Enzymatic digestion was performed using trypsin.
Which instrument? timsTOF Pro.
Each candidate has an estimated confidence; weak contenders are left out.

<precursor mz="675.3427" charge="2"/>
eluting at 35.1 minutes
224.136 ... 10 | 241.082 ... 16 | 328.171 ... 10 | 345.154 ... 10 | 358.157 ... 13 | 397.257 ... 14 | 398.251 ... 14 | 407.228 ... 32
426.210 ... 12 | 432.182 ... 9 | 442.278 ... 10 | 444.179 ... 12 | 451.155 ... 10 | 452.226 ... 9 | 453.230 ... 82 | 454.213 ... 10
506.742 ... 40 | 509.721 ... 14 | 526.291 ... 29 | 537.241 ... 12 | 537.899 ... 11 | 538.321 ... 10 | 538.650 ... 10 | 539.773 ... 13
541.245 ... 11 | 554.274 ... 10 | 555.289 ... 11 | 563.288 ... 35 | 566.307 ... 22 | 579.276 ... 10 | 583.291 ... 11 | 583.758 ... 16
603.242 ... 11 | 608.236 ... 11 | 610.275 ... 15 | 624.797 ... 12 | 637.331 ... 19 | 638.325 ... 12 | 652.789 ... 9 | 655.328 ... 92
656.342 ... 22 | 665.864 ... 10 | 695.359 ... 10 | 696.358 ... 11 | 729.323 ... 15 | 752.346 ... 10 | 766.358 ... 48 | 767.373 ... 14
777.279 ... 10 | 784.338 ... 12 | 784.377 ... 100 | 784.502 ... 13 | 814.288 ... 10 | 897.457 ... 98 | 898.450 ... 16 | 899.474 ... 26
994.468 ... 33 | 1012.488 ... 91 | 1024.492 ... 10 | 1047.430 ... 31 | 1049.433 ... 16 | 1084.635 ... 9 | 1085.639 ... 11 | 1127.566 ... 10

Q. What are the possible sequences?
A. [Gln->pyro-Glu]-QILDLEEEIHK
Probability correct: 0.99

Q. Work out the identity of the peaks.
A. y6 784.38, y7 897.46, y5 655.33, y8 1012.49, b4 453.23, y6-H2O 766.36, y8++ 506.74, y9++ 563.29, y8-H2O 994.47, y4 526.29, b5 566.31, y5-H2O 637.33, y3 397.26, int. DLE 358.16, y5++ 328.17, y9-H2O++ 554.27, b6 695.36, a5 538.32